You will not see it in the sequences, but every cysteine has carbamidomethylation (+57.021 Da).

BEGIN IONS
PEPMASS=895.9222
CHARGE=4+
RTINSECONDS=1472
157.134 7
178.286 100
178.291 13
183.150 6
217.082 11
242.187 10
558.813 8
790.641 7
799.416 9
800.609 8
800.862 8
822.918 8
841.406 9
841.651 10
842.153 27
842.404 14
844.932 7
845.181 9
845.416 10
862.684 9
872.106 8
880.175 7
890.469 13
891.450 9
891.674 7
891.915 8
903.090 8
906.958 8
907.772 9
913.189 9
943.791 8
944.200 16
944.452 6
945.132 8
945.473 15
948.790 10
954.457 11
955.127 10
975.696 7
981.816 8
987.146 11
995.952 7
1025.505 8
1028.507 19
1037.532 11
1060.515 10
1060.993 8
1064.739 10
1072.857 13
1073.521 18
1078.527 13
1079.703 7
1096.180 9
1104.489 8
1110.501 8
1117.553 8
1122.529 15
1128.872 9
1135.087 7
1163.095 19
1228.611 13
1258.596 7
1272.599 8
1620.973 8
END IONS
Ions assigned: [(1163.095, "y22(2+)"), (1028.507, "y19(2+)"), (945.473, "y9"), (1228.611, "y23(2+)"), (217.082, "b2"), (987.146, "y27(3+)"), (841.651, "y30(4+)"), (799.416, "y7-H2O"), (1117.553, "y11")]
Peptide matches:
1. SEMCLVM[Oxidation]EQMGLVVEAHHHEVATAGQNEVATR selected as M+1, 35%
2. SEM[Oxidation]CLVMEQMGLVVEAHHHEVATAGQNEVATR selected as M+1, 25%
Measured neutral mass: 3579.660 Da (M+1 peak)

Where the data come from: Species of origin: Escherichia coli. Digestion enzyme: trypsin. Tandem mass spectra were obtained on Orbitrap Fusion Lumos by means of HCD fragmentation.